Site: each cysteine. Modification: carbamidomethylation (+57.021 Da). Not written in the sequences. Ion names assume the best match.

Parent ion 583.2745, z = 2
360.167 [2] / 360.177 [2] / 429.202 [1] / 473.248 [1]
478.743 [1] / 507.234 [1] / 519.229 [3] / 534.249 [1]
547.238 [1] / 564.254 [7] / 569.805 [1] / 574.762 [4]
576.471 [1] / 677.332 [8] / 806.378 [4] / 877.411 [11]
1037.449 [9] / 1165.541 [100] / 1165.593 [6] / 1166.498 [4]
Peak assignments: y4 at 507.234, y5 at 564.254, y6 at 677.332, y7 at 806.378, y8 at 877.411, y9 at 1037.449, y9++ at 519.229, b3 at 360.167, y5-NH3 at 547.238, p-NH3++ at 574.762, p at 1165.541
Ranking:
- KCAELGMNSR, probability 99%
Modifications: only the fixed ones
Chemical formula: C45H80N16O16S2
Bonds covered: 6 of 9
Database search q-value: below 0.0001
Precursor neutral mass: 1164.534 Da

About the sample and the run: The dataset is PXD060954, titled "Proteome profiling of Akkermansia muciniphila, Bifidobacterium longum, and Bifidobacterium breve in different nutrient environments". Organism: Akkermansia muciniphila ATCC BAA-835. Sample conditions: strain: ATCC BAA-835; treatment: monoculture; medium: BHI base medium; material: cell pellet; time: 24 h. Digested with trypsin. These spectra were measured on timsTOF Pro.